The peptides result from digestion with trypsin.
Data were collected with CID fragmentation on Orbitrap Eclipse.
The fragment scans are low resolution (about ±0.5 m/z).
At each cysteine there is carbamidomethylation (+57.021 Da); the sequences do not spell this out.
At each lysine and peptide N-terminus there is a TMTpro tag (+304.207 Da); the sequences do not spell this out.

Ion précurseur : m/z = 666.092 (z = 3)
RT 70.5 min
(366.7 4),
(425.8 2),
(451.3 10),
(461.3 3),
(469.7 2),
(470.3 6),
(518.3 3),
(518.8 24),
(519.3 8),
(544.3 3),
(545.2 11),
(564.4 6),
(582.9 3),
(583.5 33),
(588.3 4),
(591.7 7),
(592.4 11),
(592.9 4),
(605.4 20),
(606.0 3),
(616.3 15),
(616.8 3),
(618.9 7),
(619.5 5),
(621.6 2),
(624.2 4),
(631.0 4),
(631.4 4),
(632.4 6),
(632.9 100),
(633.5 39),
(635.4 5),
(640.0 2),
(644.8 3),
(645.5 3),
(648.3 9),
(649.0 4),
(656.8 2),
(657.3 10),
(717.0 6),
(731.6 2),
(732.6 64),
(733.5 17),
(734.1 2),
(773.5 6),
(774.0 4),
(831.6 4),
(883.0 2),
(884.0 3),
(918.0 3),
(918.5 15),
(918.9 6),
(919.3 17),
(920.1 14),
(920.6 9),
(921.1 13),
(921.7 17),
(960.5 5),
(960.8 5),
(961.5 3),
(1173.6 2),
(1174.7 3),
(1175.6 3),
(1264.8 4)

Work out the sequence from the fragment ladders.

The 3+ precursor ion, m/z 666.092, has neutral mass 1995.254 Da.

The y ions, taken from the C-terminus, build up from water plus a proton (19.018):
y1 451.3: +432.3 = K(+304.21)
y2 564.4: +113.1 = L/I
y3 635.4: +71.0 = A
y4 732.6: +97.2 = P
y5 831.6: +99.0 = V
y6 960.8: +129.2 = E
How far from the last y ion to MH+? 1035.5 = a gap, not read here

b-ion ladder, read starting at the N-terminus, from a single proton (1.007):
b(n) 921.7: +920.7 = a gap, not read here
b(n) 1264.8: +343.1 = a gap, not read here

Between the cleavages of b 921.7 and y 960.8, by the precursor mass: 114.8 = D

Combined: <gap 920.7>DEVPALK. These steps give only the mass of each gap. Leu and Ile weigh the same, so both are written L.

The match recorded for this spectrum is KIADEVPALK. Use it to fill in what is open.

Gap 920.7 -> [TMTpro]-K[TMTpro]IA (920.630)
Whole peptide: calculated 1995.255 Da, measured 1995.254.

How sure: 0.99
Annotated peaks:
y1+: 451.3
b4++: 518.8
y2+: 564.4
b5++: 583.5
b6++: 632.9
y3+: 635.4
b8++: 717.0
y4+: 732.6
y4+ isotope: 733.5
b9++: 773.5
y5+: 831.6
b3+: 921.7
y6+: 960.8
b6+: 1264.8